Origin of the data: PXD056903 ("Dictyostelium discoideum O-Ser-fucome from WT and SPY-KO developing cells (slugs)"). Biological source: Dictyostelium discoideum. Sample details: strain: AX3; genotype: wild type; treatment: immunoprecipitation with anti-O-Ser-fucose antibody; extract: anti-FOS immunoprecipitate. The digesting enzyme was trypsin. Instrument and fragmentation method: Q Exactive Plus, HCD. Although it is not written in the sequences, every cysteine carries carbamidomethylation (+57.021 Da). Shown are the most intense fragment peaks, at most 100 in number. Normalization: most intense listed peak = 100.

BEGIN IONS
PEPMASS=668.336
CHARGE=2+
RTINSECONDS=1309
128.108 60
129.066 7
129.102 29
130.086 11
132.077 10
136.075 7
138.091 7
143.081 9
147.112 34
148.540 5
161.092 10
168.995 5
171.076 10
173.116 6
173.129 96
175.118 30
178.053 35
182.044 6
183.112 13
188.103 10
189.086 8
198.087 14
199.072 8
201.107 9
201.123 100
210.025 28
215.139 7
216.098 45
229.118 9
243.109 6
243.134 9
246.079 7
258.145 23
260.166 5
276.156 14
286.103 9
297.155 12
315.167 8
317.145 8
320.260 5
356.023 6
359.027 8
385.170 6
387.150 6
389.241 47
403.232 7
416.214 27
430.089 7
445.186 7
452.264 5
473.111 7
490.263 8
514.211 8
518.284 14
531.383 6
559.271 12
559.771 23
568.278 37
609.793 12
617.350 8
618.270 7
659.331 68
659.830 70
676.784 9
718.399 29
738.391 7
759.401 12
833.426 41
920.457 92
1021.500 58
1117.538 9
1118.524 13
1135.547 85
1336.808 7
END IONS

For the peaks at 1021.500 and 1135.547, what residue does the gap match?
A difference of 114.047 is observed; it matches asparagine (N), residue mass 114.043.

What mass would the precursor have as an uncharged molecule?
1334.657 Da, i.e. (m/z − 1.00728) × 2.

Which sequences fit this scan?
1. VTNTSDTVELEK (confidence 0.99)

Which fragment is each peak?
129.10 y1-H2O; 130.09 y1-NH3; 147.11 y1; 161.09 int TS-CO; 171.08 int TS-H2O; 173.13 a2; 183.11 b2-H2O; 188.10 int TN-CO; 189.09 int TS; 198.09 int TN-H2O; 201.12 b2; 215.14 int EL-CO; 216.10 int TN; 229.12 int VE; 243.13 int EL; 258.15 y2-H2O; 276.16 y2; 297.16 b3-H2O; 315.17 b3; 317.15 int TNT; 389.24 y3; 416.21 b4; 518.28 y4; 559.27 y10-H2O^2+; 559.77 y10-NH3^2+; 568.28 y10^2+; 609.79 y11-H2O^2+; 617.35 y5; 618.27 b6; 659.33 p-H2O^2+; 659.83 p-NH3^2+; 718.40 y6; 833.43 y7; 920.46 y8; 1021.50 y9; 1117.54 y10-H2O; 1118.52 y10-NH3; 1135.55 y10

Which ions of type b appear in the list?
b2, b3, b4 and b6.

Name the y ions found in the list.
y1, y2, y3, y4, y5, y6, y7, y8, y9 and y10.

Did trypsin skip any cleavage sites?
Missed sites: 0.